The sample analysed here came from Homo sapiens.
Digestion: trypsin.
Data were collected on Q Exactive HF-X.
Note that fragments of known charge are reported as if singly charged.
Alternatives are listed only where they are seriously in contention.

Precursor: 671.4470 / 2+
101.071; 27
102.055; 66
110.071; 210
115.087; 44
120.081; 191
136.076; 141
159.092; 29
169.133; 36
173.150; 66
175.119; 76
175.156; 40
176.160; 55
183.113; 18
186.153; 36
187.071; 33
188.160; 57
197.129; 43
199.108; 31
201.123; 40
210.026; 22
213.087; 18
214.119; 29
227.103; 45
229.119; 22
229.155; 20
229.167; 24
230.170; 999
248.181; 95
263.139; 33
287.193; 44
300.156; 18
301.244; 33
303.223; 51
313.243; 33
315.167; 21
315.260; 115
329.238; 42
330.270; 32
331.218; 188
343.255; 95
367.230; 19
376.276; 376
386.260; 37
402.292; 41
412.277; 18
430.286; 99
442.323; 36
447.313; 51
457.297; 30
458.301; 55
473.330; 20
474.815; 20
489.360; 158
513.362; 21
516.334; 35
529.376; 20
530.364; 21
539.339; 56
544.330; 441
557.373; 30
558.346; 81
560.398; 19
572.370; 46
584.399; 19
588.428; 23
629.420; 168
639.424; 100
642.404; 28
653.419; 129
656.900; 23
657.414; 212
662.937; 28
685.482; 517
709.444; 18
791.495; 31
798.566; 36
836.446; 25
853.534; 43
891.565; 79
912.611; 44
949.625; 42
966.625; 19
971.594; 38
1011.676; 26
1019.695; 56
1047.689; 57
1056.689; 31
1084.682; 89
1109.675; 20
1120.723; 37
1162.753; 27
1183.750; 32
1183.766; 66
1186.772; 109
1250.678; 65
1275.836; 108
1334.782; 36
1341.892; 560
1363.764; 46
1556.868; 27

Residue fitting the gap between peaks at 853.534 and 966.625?
Observed difference: 113.091. Matching residue: leucine or isoleucine (L/I). Residue mass: 113.084.

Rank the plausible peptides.
(tmt)-TVNIPVLK(tmt) (very high, 99%)

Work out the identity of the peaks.
cleaved tag 230.17
p 1341.89
y(4) 685.48
b(3) 544.33
y(1) 376.28
b(4) 657.41
b(1) 331.22
a(4) 629.42
y(2) 489.36
b(2) 430.29
a(1) 303.22
y(6) 912.61
b(6) 853.53
a(2) 402.29
y(5) 798.57
a(3) 516.33
p-NH3^2 662.94
y(7) 1011.68
y(3) 588.43
b(7) 966.63
b(2)-H2O 412.28

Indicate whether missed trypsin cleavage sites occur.
No.

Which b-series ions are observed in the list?
b1, b2, b3, b4, b6 and b7.

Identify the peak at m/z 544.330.
m/z 544.330, ion b(3), the first 3 residues (TVN), charge 1+.